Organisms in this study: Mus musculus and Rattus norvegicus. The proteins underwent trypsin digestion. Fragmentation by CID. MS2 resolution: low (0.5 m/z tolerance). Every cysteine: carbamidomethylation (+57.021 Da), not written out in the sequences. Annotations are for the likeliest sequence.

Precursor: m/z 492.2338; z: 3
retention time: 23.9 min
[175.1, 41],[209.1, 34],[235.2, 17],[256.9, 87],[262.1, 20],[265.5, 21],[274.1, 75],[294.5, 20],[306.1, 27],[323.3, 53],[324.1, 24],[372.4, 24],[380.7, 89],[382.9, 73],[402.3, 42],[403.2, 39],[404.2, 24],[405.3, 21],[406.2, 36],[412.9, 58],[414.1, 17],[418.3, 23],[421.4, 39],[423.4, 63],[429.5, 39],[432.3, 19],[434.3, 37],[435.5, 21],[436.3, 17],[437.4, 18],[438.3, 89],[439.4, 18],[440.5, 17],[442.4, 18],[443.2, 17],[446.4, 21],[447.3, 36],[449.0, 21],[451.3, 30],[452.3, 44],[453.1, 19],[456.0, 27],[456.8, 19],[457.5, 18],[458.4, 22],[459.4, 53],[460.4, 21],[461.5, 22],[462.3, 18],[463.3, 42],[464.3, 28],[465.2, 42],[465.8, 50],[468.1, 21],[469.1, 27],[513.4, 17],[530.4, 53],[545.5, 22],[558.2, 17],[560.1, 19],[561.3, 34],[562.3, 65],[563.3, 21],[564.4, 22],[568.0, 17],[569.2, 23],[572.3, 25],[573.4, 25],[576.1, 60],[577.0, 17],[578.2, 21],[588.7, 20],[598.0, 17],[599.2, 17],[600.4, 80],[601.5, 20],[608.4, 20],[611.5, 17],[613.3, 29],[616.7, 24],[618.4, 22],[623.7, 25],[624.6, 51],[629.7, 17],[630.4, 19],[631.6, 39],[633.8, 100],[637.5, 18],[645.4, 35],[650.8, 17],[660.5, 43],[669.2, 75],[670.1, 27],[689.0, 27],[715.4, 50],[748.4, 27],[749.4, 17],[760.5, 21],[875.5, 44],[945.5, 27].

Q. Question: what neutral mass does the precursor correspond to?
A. Applying (m/z − 1.00728) × 3 yields 1473.680 Da.

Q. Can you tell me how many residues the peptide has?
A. Peptide length = 12 residues.

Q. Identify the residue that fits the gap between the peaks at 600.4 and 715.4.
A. The spacing of 115.0 matches aspartate (D), whose residue mass is 115.0.

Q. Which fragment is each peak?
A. y1 175.1, y2 274.1, y3 402.3, y4 530.4, y5 645.4, y6 760.5, y6²⁺ 380.7, y7 875.5, y7²⁺ 438.3, y10²⁺ 633.8, b2 209.1, b5 600.4, b6 715.4, b8 945.5, b11²⁺ 650.8, y4-NH3 513.4, b3-H2O 306.1

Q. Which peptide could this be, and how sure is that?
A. HADYLDDDQKVR (prob. 0.99)

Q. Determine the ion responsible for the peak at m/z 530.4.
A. You are looking at y4 at m/z 530.4, which corresponds to the last 4 residues (QKVR), charge 1+.

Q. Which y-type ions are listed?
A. y1, y2, y3, y4, y5, y6, y7 and y10.

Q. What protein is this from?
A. Unconventional myosin-Va (Myo5a, Q9QYF3, Rattus norvegicus), residues 1492 to 1503.

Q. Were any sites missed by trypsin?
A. 1 found, after K10.